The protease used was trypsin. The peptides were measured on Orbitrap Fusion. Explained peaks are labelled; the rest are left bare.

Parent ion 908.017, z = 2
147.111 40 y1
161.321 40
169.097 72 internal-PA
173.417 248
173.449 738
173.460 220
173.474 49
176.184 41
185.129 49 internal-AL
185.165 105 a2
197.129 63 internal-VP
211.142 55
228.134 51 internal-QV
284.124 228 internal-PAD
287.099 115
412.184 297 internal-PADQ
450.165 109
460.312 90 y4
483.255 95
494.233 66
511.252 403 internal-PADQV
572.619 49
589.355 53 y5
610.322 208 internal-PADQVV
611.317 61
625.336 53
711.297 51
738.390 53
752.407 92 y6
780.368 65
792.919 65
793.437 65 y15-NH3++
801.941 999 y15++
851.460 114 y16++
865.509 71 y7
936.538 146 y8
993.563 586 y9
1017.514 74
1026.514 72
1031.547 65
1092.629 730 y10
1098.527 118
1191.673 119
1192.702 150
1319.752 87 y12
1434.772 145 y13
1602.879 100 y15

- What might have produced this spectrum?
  {"LVPADQVVGALYELTVK": "99%"}

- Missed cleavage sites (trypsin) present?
  None.

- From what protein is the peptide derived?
  DUF5105 domain-containing protein (WMQ36_17705, A0ABV1D9X3, Enterocloster hominis), residues 30 to 46.

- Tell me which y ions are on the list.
  y1, y4, y5, y6, y7, y8, y9, y10, y12, y13, y15 and y16.